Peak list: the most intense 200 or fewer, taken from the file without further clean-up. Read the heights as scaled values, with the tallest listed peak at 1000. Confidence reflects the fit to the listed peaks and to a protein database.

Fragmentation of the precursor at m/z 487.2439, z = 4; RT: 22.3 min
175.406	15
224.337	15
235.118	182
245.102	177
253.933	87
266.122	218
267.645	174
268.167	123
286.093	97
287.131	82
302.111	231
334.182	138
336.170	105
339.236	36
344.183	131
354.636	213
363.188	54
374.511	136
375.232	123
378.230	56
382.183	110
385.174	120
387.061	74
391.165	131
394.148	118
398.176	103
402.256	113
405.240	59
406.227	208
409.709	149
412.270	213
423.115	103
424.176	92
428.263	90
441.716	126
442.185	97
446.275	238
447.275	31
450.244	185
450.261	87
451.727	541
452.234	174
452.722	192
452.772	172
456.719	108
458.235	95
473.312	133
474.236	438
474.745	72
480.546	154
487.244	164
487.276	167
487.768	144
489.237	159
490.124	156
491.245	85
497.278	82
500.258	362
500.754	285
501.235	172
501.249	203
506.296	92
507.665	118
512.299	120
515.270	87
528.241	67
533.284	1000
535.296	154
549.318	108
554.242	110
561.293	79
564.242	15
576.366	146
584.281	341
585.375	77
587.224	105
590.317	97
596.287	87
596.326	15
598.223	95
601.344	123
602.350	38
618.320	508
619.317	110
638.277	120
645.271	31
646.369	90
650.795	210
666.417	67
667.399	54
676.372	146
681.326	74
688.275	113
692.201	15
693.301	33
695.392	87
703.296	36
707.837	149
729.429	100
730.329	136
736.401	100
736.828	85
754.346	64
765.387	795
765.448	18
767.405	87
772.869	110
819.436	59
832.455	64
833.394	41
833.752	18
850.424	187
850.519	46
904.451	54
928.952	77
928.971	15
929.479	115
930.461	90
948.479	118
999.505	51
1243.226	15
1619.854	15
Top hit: PVAHQIWDPHFGDALSR
Match confidence: high
Next best: none
PTMs: none | Chemical formula: C89H128N26O24 | Monoisotopic mass: 1944.9595 Da | Matched intensity: 34% | Cleavages seen: 11 of 16 | Protein: photosystem I (psaB, D9IXI4) | Protein positions: 398-414 | Measured neutral mass: 1944.946 Da | Residues the ladder does not order: P1-A3, H4-Q5, L15-R17
Peaks accounted for: 375.232 is y3, 446.275 is y4, 561.293 is y5, 618.320 is y6, 765.387 is y7, 451.727 is y8++, 999.505 is y9, 500.258 is y9++, 650.795 is y11++, 268.167 is b3, 533.284 is b5, 646.369 is b6, 832.455 is b7, 474.236 is b8++, 428.263 is y4-H2O, 491.245 is y9-H2O++, 515.270 is b5-H2O, 929.479 is b8-H2O, 930.461 is b8-NH3, 487.244 is precursor++++, 450.244 is AHQI internal, 447.275 is y4 13C

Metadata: The specimen is from Chromera velia. Sample conditions: extract: in-gel tryptic digest. Enzymatic digestion was performed using trypsin. Acquisition was done on timsTOF SCP.